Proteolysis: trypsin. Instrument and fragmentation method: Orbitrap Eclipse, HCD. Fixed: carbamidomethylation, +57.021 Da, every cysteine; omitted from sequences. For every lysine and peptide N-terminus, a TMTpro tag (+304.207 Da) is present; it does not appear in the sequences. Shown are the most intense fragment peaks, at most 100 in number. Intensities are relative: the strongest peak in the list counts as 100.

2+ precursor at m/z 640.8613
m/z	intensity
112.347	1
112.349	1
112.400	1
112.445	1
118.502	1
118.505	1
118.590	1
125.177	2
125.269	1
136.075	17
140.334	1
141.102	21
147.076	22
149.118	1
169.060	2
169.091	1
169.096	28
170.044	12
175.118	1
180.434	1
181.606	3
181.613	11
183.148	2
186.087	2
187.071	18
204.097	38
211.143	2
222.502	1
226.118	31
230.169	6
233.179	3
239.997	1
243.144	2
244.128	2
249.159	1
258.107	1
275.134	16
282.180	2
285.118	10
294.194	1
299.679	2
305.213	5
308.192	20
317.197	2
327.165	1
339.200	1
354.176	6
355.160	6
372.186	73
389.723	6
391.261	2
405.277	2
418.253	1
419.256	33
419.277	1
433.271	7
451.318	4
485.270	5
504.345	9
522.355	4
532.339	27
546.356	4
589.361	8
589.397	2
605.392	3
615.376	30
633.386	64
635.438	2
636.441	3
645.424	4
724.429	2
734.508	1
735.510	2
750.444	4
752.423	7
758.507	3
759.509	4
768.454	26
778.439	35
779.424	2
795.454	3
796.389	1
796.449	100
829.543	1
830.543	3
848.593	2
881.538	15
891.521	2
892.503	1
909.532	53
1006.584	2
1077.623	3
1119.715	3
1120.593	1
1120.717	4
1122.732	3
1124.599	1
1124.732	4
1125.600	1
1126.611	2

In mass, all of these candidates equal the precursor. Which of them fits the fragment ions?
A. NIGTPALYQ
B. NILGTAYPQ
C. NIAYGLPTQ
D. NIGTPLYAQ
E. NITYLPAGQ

E, peptide NITYLPAGQ. Matched fragment ions of the b and y series: 4 for A, 5 for B, 3 for C, 4 for D and 12 for E.

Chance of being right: 0.99
Fragment matches: y1 (147.08); y2 (204.10); y3 (275.13); y4 (372.19); y5 (485.27); b1 (419.26); b2 (532.34); b3 (633.39); b4 (796.45); b5 (909.53); b6 (1006.58); b7 (1077.62); y2-H2O (186.09); y2-NH3 (187.07); y3-NH3 (258.11); y4-H2O (354.18); y4-NH3 (355.16); b3-H2O (615.38); b4-H2O (778.44); b4-NH3 (779.42); b5-H2O (891.52); b5-NH3 (892.50); a1 (391.26); a2 (504.35); a3 (605.39); a4 (768.45); a5 (881.54); internal-PA-CO (141.10); internal-PA (169.10); internal-LP-CO (183.15); internal-LP (211.14); internal-PAG (226.12); internal-LPA (282.18); internal-LPAG (339.20); imm Y (136.08); whole tag (305.21)